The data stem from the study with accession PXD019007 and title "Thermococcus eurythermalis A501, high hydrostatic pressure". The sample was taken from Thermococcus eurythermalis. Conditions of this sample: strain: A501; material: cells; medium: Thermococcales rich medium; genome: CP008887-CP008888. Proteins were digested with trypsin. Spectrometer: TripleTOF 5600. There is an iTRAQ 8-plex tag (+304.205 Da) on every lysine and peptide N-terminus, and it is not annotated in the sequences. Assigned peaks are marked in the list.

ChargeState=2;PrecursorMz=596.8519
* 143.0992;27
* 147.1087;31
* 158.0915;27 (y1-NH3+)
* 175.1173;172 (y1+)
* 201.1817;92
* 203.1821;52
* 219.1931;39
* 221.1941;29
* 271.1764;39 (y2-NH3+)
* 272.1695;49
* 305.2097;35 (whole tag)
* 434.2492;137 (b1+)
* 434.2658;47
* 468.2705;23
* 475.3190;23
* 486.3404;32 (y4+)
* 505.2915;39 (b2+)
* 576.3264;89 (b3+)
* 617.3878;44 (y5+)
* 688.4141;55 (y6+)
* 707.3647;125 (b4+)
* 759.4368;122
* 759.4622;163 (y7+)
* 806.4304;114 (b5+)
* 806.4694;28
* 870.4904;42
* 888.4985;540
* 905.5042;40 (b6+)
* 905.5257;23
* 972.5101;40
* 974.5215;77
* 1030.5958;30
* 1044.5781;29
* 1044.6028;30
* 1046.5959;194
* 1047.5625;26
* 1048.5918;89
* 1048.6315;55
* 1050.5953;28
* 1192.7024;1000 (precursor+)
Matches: {"EAAMVVLR": "very strong, 99%"}
Modified residues: only the fixed ones | Monoisotopic mass: 1191.6952 Da | Explained intensity: 54% | Backbone bonds with an ion: 7 of 7 | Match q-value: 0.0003 | Protein: ATPase AAA (TEU_09975, A0A097QW08) | Residues: 483-490 | Organism: Thermococcus eurythermalis | Precursor neutral mass: 1191.689 Da | Residues whose order the peaks leave open: none